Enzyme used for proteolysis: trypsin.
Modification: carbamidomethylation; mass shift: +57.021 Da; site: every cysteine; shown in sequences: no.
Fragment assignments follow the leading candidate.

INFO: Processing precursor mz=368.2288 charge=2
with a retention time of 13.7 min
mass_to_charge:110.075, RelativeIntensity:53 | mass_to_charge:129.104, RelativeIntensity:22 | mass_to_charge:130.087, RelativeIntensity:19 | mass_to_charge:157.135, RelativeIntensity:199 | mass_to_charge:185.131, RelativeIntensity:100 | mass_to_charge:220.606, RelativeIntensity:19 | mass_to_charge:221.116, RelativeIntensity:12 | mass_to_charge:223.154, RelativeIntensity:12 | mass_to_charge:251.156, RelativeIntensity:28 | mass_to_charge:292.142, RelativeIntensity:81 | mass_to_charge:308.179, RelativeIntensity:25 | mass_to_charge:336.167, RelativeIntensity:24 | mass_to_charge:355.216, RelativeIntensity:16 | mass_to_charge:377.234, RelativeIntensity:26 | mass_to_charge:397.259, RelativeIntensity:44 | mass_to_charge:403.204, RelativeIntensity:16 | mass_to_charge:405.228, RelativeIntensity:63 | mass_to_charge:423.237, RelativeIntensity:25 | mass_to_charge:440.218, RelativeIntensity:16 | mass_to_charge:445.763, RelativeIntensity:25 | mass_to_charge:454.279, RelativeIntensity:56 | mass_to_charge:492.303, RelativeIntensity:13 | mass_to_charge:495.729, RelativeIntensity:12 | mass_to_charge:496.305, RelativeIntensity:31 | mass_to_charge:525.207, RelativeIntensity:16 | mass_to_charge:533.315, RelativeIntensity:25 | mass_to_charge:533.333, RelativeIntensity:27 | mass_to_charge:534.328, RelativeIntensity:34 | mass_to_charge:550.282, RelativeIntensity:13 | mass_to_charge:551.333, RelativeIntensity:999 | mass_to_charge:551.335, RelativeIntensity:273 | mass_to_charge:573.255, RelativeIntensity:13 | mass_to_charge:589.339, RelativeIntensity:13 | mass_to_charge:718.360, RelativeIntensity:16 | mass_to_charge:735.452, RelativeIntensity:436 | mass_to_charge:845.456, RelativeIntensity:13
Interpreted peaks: 397.259 = y3, 454.279 = y4, 551.333 = y5, 185.131 = b2, 129.104 = y1-H2O, 130.087 = y1-NH3, 157.135 = a2, 735.452 = prec, 292.142 = internal PGH, 405.228 = internal LPGH, 110.075 = imm(H)
Peptide candidates:
  ALPGHLK - favoured
Neutral mass: 734.443 Da